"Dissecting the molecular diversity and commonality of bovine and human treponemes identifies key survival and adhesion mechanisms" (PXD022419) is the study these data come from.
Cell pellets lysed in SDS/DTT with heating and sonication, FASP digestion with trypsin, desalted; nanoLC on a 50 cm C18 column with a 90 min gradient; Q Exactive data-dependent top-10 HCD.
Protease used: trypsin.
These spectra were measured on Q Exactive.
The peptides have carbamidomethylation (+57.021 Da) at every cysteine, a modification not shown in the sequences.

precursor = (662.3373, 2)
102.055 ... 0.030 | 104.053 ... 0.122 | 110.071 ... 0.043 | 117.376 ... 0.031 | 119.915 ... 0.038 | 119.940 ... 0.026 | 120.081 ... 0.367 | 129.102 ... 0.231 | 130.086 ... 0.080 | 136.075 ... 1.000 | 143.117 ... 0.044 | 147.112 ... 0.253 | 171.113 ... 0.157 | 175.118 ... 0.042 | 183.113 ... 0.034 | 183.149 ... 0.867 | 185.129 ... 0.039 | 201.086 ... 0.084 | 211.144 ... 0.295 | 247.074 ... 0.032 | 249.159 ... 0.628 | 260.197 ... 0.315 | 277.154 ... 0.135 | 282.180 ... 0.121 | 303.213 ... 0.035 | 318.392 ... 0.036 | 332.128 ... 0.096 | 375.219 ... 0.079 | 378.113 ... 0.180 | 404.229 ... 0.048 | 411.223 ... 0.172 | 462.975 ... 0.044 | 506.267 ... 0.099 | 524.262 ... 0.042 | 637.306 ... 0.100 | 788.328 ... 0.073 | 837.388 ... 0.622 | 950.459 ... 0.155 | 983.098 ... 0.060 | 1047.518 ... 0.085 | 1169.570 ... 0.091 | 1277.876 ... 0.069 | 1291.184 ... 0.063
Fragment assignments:
102.055  immonium E
104.053  immonium M
129.102  y1-H2O
130.086  y1-NH3
136.075  immonium Y
147.112  y1
183.149  IP-CO internal
185.129  IA internal
201.086  AE internal
211.144  IP internal
247.074  MD internal
249.159  a2
260.197  y2
277.154  b2
282.180  PIA internal
332.128  AEM internal
375.219  y3
378.113  MMD internal
411.223  PIAE internal
506.267  y4
524.262  y9 2+
637.306  y5
837.388  y7
950.459  y8
1047.518  y9
Peptide call: YIPIAEMMDLK [99%]
Mods: none
Chemical formula: C60H98N12O17S2
Bond coverage: 8 of 10
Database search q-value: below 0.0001
Source protein: 4-alpha-L-fucosyltransferase (HMPREF9195_00275, A0AA87TH37)
Observed mass: 1322.660 Da